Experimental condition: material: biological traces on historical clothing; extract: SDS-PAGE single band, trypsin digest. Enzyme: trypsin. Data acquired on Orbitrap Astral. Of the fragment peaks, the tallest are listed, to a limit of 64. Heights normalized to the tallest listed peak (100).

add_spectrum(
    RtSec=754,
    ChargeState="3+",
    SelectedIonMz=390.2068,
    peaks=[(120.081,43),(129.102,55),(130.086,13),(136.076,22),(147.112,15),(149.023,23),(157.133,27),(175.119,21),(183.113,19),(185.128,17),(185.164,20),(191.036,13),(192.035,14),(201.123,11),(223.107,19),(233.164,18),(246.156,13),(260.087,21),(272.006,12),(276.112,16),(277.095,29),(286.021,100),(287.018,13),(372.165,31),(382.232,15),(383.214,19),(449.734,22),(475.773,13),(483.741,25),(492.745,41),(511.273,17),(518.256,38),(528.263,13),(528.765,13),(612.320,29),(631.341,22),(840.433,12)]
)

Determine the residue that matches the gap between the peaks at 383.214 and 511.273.
The match is glutamine (Q): gap 128.059, residue mass 128.059.

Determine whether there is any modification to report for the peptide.
None.

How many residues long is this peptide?
It contains 11 residues.

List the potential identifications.
IASGDLTQHAR, probability 99%

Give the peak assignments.
157.133 [a(2)]; 175.119 [y(1)]; 185.128 [b(2)]; 246.156 [y(2)]; 260.087 [internal SGD]; 383.214 [y(3)]; 483.741 [y(9)-H2O 2+]; 492.745 [y(9) 2+]; 511.273 [y(4)]; 528.263 [y(10) 2+]; 528.765 [y(10) 2+ isotope]; 612.320 [y(5)]; 840.433 [y(7)]

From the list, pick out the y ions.
y1, y2, y3, y4, y5, y7, y9 and y10.